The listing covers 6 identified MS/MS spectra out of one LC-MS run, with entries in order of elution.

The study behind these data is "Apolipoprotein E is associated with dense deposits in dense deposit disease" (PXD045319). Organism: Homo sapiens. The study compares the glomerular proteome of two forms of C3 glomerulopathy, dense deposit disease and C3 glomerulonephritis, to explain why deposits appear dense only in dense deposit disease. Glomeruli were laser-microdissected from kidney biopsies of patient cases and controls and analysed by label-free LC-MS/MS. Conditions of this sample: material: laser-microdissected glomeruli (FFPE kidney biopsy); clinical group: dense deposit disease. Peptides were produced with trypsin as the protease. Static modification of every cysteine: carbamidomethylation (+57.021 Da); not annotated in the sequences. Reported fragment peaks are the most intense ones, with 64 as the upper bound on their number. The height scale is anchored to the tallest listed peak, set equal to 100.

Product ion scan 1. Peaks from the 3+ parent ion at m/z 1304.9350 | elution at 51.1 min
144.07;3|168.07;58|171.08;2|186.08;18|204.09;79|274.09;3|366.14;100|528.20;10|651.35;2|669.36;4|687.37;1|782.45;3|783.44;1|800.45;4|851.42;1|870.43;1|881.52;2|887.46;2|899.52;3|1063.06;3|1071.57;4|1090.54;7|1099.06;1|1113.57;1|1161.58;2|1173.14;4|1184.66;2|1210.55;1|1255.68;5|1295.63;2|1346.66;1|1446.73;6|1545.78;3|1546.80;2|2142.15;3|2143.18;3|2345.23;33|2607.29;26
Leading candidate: SLTQGSLIVGDLAPVNGTSQGK, glycosylated (about 1769 Da of glycan, composition uncertain), taking the precursor as the M+2 isotope peak (very likely, 90%)
Measured neutral mass: 3911.783 Da
Ion assignments: 144.07 -> HexNAc fragment, 168.07 -> HexNAc-2H2O, 186.08 -> HexNAc-H2O, 204.09 -> HexNAc, 366.14 -> HexHexNAc, 528.20 -> Hex2HexNAc, 669.36 -> b7-H2O+, 687.37 -> b7+, 782.45 -> b8-H2O+, 800.45 -> b8+, 870.43 -> y9-NH3+, 887.46 -> y9+, 899.52 -> b9+, 1071.57 -> b11+, 1184.66 -> b12+, 1255.68 -> b13+, 2142.15 -> Y0+, 2345.23 -> Y1+

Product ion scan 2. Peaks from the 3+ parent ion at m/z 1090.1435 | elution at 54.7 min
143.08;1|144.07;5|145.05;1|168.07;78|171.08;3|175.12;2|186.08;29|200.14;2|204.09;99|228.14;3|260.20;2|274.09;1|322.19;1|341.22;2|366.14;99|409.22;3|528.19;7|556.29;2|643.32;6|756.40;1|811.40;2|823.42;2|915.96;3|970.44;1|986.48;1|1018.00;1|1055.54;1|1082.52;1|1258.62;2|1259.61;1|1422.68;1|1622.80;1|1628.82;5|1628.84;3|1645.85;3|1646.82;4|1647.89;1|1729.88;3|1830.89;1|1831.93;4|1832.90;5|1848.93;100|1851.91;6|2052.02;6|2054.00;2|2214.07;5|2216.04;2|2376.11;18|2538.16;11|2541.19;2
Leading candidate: QVLSYGQN[Glycan:HexNAc4Hex5]LSFSFR (very likely, 90%)
Measured neutral mass: 3267.409 Da
Ion assignments: 144.07 -> HexNAc fragment, 168.07 -> HexNAc-2H2O, 175.12 -> y1+, 186.08 -> HexNAc-H2O, 200.14 -> a2+, 204.09 -> HexNAc, 228.14 -> b2+, 322.19 -> y2+, 341.22 -> b3+, 366.14 -> HexHexNAc, 409.22 -> y3+, 528.19 -> Hex2HexNAc, 556.29 -> y4+, 643.32 -> y5+, 756.40 -> y6+, 823.42 -> Y0++, 986.48 -> b9-NH3+, 1055.54 -> y9+, 1645.85 -> Y0+, 1848.93 -> Y1+, 2052.02 -> Y2+, 2214.07 -> Y3+, 2376.11 -> Y4+, 2538.16 -> Y5+

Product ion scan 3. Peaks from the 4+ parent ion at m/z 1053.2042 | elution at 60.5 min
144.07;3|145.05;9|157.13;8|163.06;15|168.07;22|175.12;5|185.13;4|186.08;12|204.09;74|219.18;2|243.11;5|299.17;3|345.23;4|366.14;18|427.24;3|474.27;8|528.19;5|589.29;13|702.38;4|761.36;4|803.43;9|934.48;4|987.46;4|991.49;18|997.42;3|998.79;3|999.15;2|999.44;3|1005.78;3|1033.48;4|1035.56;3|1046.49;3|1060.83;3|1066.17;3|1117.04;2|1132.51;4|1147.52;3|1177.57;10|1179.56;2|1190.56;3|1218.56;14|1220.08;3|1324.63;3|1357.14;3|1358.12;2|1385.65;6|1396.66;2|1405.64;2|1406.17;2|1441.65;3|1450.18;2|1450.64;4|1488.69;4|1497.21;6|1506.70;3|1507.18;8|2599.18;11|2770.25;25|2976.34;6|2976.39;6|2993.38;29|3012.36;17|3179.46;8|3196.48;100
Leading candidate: AINQGNYGWQAGN[Glycan:HexNAc2Hex5]HSAFWGMTLDEGIR (very likely, 90%)
Measured neutral mass: 4208.788 Da
Ion assignments: 144.07 -> HexNAc fragment, 157.13 -> a2+, 168.07 -> HexNAc-2H2O, 175.12 -> y1+, 185.13 -> b2+, 186.08 -> HexNAc-H2O, 204.09 -> HexNAc, 243.11 -> NQ internal, 299.17 -> b3+, 345.23 -> y3+, 366.14 -> HexHexNAc, 427.24 -> b4+, 474.27 -> y4+, 528.19 -> Hex2HexNAc, 589.29 -> y5+, 702.38 -> y6+, 761.36 -> b7+, 803.43 -> y7+, 934.48 -> y8+, 991.49 -> y9+, 1066.17 -> Y1+++, 1117.04 -> y20++, 1132.51 -> b10+, 1177.57 -> y10+, 1324.63 -> y11+, 1497.21 -> Y0++, 2993.38 -> Y0+, 3196.48 -> Y1+

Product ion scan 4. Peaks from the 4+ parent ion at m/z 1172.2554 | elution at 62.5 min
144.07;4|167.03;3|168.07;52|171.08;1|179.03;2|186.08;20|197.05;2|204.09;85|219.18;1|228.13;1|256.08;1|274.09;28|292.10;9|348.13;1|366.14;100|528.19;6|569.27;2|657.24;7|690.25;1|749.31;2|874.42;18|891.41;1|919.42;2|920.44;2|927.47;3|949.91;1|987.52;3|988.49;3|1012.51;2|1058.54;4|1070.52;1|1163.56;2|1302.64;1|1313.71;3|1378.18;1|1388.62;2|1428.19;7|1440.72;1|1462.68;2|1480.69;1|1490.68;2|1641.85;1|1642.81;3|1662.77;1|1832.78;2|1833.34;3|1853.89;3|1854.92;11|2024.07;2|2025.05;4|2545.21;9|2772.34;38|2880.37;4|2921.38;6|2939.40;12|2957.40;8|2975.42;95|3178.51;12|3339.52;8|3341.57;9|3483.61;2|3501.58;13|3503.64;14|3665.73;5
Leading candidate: N[Glycan:HexNAc4Hex5NeuAc1]ISDGFDGIPDNVDAALALPAHSYSGR (very likely, 90%)
Measured neutral mass: 4684.992 Da
Ion assignments: 144.07 -> HexNAc fragment, 168.07 -> HexNAc-2H2O, 186.08 -> HexNAc-H2O, 204.09 -> HexNAc, 228.13 -> b2+, 274.09 -> NeuAc-H2O, 292.10 -> NeuAc, 366.14 -> HexHexNAc, 528.19 -> Hex2HexNAc, 569.27 -> y5+, 657.24 -> HexHexNAcNeuAc, 749.31 -> b7+, 874.42 -> y8+, 919.42 -> b9+, 927.47 -> y18++, 987.52 -> y9+, 1012.51 -> y20++, 1058.54 -> y10+, 1163.56 -> y23-NH3++, 1313.71 -> y13+, 1641.85 -> y16+, 1853.89 -> y18+, 2545.21 -> y25+, 2772.34 -> Y0+, 2975.42 -> Y1+, 3178.51 -> Y2+

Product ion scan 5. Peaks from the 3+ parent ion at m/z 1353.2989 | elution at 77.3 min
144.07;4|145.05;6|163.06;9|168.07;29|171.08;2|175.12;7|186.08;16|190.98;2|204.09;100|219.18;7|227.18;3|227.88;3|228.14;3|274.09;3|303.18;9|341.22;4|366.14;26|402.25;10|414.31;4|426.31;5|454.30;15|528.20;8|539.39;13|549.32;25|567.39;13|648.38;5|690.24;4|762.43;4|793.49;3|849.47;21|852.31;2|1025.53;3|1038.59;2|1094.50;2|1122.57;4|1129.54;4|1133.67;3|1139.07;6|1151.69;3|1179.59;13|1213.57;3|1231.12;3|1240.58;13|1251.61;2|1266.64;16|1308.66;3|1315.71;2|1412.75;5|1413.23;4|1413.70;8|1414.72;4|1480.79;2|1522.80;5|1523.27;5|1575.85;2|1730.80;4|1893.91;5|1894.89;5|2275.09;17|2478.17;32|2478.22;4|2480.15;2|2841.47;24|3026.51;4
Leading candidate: LLLGGLPESGTIYN[Glycan:HexNAc2Hex5]FSGCISNVFVQR (very likely, 90%)
Measured neutral mass: 4056.875 Da
Ion assignments: 144.07 -> HexNAc fragment, 168.07 -> HexNAc-2H2O, 175.12 -> y1+, 186.08 -> HexNAc-H2O, 204.09 -> HexNAc, 227.18 -> b2+, 228.14 -> VQ internal, 303.18 -> y2+, 341.22 -> LLGG internal, 366.14 -> HexHexNAc, 402.25 -> y3+, 426.31 -> a5+, 454.30 -> b5+, 528.20 -> Hex2HexNAc, 539.39 -> a6+, 549.32 -> y4+, 567.39 -> b6+, 648.38 -> y5+, 762.43 -> y6+, 793.49 -> b8+, 849.47 -> y7+, 1038.59 -> b11+, 1122.57 -> y9+, 1129.54 -> y20-NH3++, 1133.67 -> b12-H2O+, 1151.69 -> b12+, 1179.59 -> y10+, 1251.61 -> y23++, 1266.64 -> y11+, 1413.70 -> y12+, 1522.80 -> Y1++, 1575.85 -> b15+, 2275.09 -> y20+, 2841.47 -> Y0+

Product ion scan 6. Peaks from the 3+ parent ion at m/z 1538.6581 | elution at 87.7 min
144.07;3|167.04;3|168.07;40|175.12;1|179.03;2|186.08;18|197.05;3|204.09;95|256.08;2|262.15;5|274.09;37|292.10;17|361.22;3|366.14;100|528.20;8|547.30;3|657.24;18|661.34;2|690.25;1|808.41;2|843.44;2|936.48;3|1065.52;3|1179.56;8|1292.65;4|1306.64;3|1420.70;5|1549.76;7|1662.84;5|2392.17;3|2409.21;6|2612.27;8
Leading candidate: MLN[Glycan:HexNAc4Hex5NeuAc2]TSSLLEQLNEQFNWVSR (very likely, 90%)
Measured neutral mass: 4612.952 Da
Ion assignments: 144.07 -> HexNAc fragment, 168.07 -> HexNAc-2H2O, 175.12 -> y1+, 186.08 -> HexNAc-H2O, 204.09 -> HexNAc, 262.15 -> y2+, 274.09 -> NeuAc-H2O, 292.10 -> NeuAc, 361.22 -> y3+, 366.14 -> HexHexNAc, 528.20 -> Hex2HexNAc, 547.30 -> y4+, 657.24 -> HexHexNAcNeuAc, 661.34 -> y5+, 808.41 -> y6+, 843.44 -> b8-NH3+, 936.48 -> y7+, 1065.52 -> y8+, 1179.56 -> y9+, 1292.65 -> y10+, 1306.64 -> Y1++, 1420.70 -> y11+, 1549.76 -> y12+, 1662.84 -> y13+, 2409.21 -> Y0+, 2612.27 -> Y1+